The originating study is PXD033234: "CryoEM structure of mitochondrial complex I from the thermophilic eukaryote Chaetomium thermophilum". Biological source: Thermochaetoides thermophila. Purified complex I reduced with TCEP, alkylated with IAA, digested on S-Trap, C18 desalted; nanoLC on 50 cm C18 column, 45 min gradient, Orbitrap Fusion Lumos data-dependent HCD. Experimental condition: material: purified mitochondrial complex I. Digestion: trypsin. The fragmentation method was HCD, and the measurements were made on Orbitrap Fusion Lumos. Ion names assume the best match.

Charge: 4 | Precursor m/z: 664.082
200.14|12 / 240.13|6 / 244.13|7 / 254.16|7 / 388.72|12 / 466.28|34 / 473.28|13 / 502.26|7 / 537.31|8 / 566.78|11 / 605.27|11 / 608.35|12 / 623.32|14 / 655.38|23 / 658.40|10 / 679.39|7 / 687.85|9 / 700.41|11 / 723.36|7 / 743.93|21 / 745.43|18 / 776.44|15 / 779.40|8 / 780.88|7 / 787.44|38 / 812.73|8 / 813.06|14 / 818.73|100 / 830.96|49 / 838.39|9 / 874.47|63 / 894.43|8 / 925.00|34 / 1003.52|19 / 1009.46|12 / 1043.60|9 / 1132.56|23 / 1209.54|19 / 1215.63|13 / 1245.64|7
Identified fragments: 473.28 = y4, 658.40 = y6 +GK, 745.43 = y7 +S, 874.47 = y8 +E, 1003.52 = y9 +E, 502.26 = y9²⁺, 1132.56 = y10 +E, 566.78 = y10²⁺, 1245.64 = y11 +I, 623.32 = y11²⁺, 687.85 = y12²⁺ +E, 723.36 = y13²⁺ +A, 780.88 = y14²⁺ +D, 838.39 = y15²⁺ +D, 818.73 = y22³⁺, 200.14 = b2 +AK, 679.39 = b6, 254.16 = internal-PR
Peptide candidates: {"AKPRPEGLEDDAEIEEESGKGQLR": "99%"}
Explained intensity: 48%; Bond coverage: 13 of 23; Source protein: Mitochondrial import receptor subunit-like protein (CTHT_0062880, G0SE88); Protein positions: 277-300; Precursor neutral mass: 2652.299 Da; Order not shown by the fragments: A1-K2, P3-E6, G7-E9, G19-K20, G21-R24